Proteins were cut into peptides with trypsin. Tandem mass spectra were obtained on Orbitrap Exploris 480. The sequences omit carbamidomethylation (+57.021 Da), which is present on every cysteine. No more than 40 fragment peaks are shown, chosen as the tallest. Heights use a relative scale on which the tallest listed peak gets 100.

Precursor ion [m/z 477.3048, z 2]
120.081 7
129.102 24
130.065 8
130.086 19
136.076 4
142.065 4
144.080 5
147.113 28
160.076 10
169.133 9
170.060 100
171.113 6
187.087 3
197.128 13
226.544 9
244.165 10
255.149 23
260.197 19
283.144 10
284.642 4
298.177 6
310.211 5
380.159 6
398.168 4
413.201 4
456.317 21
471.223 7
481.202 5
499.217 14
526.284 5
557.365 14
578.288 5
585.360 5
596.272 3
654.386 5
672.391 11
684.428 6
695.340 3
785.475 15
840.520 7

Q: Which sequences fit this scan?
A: IGVVVELPK
Confidence in the match: secure, 98%

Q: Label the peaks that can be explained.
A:
m/z 147.11: y1
m/z 244.17: y2
m/z 585.36: y5
m/z 684.43: y6
m/z 840.52: y8
m/z 171.11: b2
m/z 129.10: y1-H2O
m/z 130.09: y1-NH3

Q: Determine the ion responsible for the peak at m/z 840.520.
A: The annotation at m/z 840.520 is y8, which stands for the last 8 residues (GVVVELPK), charge 1+.